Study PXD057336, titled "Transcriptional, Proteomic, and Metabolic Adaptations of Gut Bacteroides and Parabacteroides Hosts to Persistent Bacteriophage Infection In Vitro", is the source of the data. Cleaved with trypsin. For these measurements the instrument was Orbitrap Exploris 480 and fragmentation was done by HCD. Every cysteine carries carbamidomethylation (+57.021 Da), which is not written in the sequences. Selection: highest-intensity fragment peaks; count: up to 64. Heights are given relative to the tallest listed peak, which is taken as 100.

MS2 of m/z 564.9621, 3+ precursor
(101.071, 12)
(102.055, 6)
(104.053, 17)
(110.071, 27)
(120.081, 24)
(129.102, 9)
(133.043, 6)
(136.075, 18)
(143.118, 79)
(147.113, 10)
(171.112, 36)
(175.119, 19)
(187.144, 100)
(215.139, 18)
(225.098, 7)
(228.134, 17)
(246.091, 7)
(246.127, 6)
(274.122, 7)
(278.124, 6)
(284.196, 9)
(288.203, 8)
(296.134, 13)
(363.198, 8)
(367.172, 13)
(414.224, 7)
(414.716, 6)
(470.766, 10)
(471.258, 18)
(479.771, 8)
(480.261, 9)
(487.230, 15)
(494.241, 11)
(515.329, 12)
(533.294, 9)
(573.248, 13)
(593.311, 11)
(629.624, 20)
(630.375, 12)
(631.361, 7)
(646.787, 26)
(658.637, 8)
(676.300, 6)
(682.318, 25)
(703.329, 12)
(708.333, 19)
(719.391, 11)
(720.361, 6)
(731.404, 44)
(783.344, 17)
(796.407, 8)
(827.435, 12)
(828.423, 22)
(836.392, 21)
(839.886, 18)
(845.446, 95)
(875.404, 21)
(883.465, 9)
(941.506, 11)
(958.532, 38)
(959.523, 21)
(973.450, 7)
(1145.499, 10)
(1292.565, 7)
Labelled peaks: y1 +K 147.113, y5 533.294, y7 +SV 719.391, y15²⁺ 796.407, b8 845.446, y1-H2O 129.102, b8-H2O 827.435, a2 171.112, a3 284.196, Imm-E 102.055, Imm-Y 136.075
Candidate: TPIPYVSSESVDVTAK (0.90)
PTMs: none
Molecular formula: C75H121N17O27
Theoretical neutral mass: 1691.8618 Da
Precursor mass error: +1.6 ppm
Explained intensity: 20%
Backbone bonds with an ion: 5 of 15
Neutral mass: 1691.864 Da
Looks chimeric with: TLASHALCIFGDHQDVMSTR/4 at m/z 565.52, with y1 175.119, b2 215.139, y3 363.198, y4 494.241, y6 708.333, y7 836.392, y8 973.450, y10 1145.499, y11 1292.565